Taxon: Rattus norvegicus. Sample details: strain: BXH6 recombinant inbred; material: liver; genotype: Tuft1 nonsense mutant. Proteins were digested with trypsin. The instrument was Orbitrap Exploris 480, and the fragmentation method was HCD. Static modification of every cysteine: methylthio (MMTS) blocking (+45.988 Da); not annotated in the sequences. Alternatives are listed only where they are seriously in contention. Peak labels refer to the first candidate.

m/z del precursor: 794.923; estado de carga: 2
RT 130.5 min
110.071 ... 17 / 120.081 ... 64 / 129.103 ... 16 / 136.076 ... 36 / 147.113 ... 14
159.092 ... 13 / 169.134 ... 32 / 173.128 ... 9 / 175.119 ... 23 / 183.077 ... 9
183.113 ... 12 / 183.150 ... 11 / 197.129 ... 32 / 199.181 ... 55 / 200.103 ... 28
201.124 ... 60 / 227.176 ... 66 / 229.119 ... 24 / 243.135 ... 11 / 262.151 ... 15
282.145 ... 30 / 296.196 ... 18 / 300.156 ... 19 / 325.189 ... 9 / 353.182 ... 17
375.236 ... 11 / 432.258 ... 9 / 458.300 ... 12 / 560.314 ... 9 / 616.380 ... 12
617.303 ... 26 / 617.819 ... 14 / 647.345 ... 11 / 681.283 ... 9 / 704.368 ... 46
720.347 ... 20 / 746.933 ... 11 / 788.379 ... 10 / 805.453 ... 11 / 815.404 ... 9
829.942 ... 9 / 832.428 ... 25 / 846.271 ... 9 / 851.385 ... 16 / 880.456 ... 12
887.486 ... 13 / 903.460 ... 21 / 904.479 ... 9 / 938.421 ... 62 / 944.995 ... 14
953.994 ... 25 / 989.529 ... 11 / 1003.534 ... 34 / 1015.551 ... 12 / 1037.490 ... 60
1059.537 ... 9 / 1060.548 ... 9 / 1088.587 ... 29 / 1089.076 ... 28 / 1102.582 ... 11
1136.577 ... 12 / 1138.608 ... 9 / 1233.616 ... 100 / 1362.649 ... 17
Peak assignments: [(1233.616, "y10"), (227.176, "b2"), (938.421, "y7"), (1037.490, "y8"), (199.181, "a2"), (617.303, "y10(2+)"), (175.119, "y1"), (720.347, "y5"), (296.196, "int. PVV"), (1362.649, "y11"), (851.385, "y6"), (159.092, "W immonium"), (1136.577, "y9")]
Candidate: LLEPVVSMWDMLR
Posterior probability: 0.90
Calculated monoisotopic mass: 1587.8153 Da; Share of listed intensity explained: 34%; Bond coverage: 8 of 12; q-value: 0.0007